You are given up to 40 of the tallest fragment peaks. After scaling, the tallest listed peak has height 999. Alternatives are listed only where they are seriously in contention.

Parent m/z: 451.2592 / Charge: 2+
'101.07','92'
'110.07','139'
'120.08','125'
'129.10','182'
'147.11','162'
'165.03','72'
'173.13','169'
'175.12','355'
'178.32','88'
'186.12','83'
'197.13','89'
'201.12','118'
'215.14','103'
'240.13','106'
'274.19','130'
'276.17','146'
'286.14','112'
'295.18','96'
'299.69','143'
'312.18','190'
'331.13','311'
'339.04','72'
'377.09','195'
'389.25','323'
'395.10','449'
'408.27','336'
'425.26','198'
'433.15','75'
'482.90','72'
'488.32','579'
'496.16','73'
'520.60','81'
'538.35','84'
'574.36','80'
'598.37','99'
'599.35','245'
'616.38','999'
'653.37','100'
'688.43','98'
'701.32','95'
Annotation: [(175.12, "y(1) +R"), (276.17, "y(2) +T"), (389.25, "y(3) +L"), (488.32, "y(4) +V"), (616.38, "y(5) +Q"), (286.14, "b(3) +DGL"), (598.37, "y(5)-H2O"), (599.35, "y(5)-NH3"), (299.69, "y(5)-H2O++"), (197.13, "internal LT-H2O"), (215.14, "internal LT"), (101.07, "Q immonium")]
Top candidate: DGLQVLTR
Estimated confidence: 0.50
Alternatives: DGIQVLTR - 0.50
Observed mass: 900.504 Da

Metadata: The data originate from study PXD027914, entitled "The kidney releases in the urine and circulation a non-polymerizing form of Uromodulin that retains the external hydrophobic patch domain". The sample: organism: Homo sapiens; method: Orbitrap Fusion Lumos, trypsin digest, EThcD. Proteins were cut into peptides with trypsin. The fragmentation method was HCD.